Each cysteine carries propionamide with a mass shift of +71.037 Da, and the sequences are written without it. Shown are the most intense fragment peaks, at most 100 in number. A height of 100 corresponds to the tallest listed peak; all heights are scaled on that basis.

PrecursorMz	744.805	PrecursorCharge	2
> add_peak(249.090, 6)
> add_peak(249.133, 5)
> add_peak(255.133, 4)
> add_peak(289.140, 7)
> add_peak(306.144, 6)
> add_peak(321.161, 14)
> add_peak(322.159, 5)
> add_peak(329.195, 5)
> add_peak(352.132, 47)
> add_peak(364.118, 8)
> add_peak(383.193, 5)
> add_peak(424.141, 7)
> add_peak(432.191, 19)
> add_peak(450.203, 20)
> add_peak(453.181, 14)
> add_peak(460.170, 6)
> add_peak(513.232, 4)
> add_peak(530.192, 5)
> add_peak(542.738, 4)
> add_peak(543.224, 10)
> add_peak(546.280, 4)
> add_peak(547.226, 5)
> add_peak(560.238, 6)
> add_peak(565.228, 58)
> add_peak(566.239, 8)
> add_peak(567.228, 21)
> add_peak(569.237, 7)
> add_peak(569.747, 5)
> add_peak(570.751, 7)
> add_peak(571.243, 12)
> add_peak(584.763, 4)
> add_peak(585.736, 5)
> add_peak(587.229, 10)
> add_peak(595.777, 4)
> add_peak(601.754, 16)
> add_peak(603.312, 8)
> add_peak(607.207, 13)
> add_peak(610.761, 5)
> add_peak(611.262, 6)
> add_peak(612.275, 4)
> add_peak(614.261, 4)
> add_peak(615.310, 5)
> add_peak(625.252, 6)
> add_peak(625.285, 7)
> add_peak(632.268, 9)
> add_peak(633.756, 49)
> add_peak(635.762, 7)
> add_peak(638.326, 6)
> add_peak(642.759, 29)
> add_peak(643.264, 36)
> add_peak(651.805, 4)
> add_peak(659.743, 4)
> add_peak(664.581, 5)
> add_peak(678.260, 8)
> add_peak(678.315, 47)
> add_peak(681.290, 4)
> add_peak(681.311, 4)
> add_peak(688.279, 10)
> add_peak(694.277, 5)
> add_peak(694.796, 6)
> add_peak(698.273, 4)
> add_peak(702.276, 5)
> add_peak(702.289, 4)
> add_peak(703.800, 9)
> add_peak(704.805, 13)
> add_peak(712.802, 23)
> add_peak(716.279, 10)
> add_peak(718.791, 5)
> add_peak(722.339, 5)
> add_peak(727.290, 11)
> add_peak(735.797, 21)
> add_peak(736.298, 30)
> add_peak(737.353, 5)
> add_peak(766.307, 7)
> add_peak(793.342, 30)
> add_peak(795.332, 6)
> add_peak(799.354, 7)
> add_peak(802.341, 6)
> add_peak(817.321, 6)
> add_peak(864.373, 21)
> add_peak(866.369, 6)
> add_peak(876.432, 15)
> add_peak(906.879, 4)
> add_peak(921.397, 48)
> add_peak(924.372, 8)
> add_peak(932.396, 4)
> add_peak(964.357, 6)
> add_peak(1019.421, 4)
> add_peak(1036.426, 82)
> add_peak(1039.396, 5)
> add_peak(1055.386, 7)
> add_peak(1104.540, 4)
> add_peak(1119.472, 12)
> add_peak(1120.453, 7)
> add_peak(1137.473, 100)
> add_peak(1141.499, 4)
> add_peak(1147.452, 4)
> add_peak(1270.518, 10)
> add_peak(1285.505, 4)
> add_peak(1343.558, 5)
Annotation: y2 +CK at 321.161 | y3 +E at 450.203 | y4 +D at 565.228 | y5 +I at 678.315 | y6 +D at 793.342 | y7 +A at 864.373 | y8 +G at 921.397 | y9 +N[+0.9840] at 1036.426 | y10 +T at 1137.473 | y10²⁺ at 569.237 | y11²⁺ +M[+15.9949] at 642.759 | y12²⁺ +F at 716.279 | b3 +GFM[+15.9949] at 352.132 | b4 +T at 453.181 | b9 at 924.372 | b10 +D at 1039.396 | y3-H2O at 432.191 | y4-H2O at 547.226 | y10-H2O at 1119.472 | y10-NH3 at 1120.453 | y10-H2O²⁺ at 560.238 | y11-CH4SO²⁺ at 610.761 | y11-H2O²⁺ at 633.756 | b6-H2O at 607.207 | b7-CH4SO at 632.268 | b7-H2O at 678.260 | parent-CH4SO²⁺ at 712.802 | parent-H2O²⁺ at 735.797 | parent-NH3²⁺ at 736.298 | internal M[+15.9949]T at 249.090 | internal M[+15.9949]TN[+0.9840] at 364.118 | y11-CH4SO²⁺ isotope at 611.262 | y11²⁺ isotope at 643.264
Putative peptide: GFM[+15.9949]TN[+0.9840]GADIDECK [99%]
Matched intensity: 65%; Backbone bonds with an ion: 11 of 12; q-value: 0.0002; Protein: Fibrillin-1 (FBN1, P35555); Species: Homo sapiens; Neutral mass: 1487.595 Da

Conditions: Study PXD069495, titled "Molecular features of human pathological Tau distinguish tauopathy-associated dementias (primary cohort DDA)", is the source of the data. Sample: Homo sapiens. Experimental condition: material: cerebral cortex; clinical group: Alzheimer disease; extract: sarkosyl-insoluble fraction. For digestion, trypsin was used. Instrument: timsTOF Pro.